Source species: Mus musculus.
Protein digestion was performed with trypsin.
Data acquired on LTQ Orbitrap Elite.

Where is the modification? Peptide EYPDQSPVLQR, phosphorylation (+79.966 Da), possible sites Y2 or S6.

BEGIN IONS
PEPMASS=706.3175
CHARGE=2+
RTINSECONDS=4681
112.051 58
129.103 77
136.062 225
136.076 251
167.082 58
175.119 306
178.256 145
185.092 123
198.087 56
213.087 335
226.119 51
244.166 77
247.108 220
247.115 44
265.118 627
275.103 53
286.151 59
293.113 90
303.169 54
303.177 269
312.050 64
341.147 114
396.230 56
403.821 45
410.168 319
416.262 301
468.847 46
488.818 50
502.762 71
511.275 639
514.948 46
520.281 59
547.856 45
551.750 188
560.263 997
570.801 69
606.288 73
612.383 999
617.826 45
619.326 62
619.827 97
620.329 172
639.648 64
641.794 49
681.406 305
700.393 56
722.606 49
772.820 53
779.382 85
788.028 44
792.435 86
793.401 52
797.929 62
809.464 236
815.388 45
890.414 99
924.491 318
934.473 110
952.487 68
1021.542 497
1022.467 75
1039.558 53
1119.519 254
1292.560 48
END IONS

Site = S6; peptide = EYPDQS[Phospho]PVLQR. Take b2 at 293.113, y9(2+) at 560.263 and y9 at 1119.519: this evidence fits S6 and not Y2.

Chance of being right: 99%
Peak identities: 136.08: immonium Y, 175.12: y1, 185.09: internal PD-CO, 213.09: internal PD, 265.12: a2, 275.10: b2-H2O, 286.15: y2-NH3, 293.11: b2, 303.18: y2, 341.15: internal PDQ, 416.26: y3, 511.28: y9-H3PO4(2+), 551.75: y9-NH3(2+), 560.26: y9(2+), 612.38: y5, 641.79: y10(2+), 681.41: y6-H3PO4, 779.38: y6, 809.46: y7-H3PO4, 890.41: y7-NH3, 924.49: y8-H3PO4, 1021.54: y9-H3PO4, 1022.47: y8, 1119.52: y9